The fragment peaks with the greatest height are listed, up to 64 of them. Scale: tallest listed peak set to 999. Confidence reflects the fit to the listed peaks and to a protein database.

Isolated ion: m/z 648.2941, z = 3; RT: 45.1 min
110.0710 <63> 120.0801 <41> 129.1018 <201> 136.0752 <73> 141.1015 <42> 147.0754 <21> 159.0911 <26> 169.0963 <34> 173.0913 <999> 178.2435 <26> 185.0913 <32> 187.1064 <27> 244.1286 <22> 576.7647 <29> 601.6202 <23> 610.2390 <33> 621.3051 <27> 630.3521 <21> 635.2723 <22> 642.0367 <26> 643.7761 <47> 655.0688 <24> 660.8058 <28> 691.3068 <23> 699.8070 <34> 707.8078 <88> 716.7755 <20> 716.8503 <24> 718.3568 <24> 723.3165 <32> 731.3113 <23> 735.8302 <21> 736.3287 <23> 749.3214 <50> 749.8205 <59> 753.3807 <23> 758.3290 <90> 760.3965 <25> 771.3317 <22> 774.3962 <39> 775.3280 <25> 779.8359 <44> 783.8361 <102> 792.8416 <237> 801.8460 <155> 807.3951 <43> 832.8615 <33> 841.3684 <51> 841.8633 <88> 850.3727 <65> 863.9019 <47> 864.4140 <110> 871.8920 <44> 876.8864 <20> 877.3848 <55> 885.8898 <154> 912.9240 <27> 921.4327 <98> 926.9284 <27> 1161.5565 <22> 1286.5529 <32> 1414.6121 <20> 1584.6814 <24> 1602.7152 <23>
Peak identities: 173.0913: y2, 244.1286: y3, 610.2390: b5, 723.3165: b6, 1286.5529: b10, 643.7761: b10^2, 1414.6121: b11, 707.8078: b11^2, 758.3290: b12^2, 801.8460: b13^2, 850.3727: b14^2, 885.8898: b15^2, 635.2723: b10-NH3^2, 749.3214: b12-H2O^2, 749.8205: b12-NH3^2, 1584.6814: b13-H2O, 792.8416: b13-H2O^2, 841.3684: b14-H2O^2, 841.8633: b14-NH3^2, 876.8864: b15-H2O^2, 877.3848: b15-NH3^2, 141.1015: internal-PA-CO, 169.0963: internal-PA, 185.0913: internal-SP, 110.0710: imm. H, 136.0752: imm. Y, 159.0911: imm. W
What it could be:
  WDNGHLYREDQTSPAPG | almost certain, 99%
Mods: none
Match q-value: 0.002
Protein's organism: Homo sapiens
Neutral mass: 1941.860 Da
Residues whose order the peaks leave open: W1-H5, Y7-D10, P16-G17

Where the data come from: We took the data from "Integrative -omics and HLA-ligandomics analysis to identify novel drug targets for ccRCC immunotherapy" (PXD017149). Sample organism: Homo sapiens. HLA ligandomics of clear cell renal cell carcinoma tumors, paired non-tumor kidney tissue and benign tissues was used to find tumor-exclusive HLA-presented peptides. These were intersected with ccRCC-enriched pathway genes from transcriptomics to propose immunotherapy targets. HLA class I (W6/32) and class II (Tü39, L243) peptide complexes immunoaffinity purified from tissue; peptides analysed by reversed-phase nanoLC-MS/MS on LTQ Orbitrap, five technical replicates per sample; Proteome Discoverer search, unspecific cleavage, 5% FDR. The sample: material: tumor tissue; clinical group: clear cell renal cell carcinoma; extract: HLA class II peptides (Tü39 and L243 immunoprecipitation). Was there a digestion step? No, the peptides were measured without protease treatment. Instrument: LTQ Orbitrap, HCD.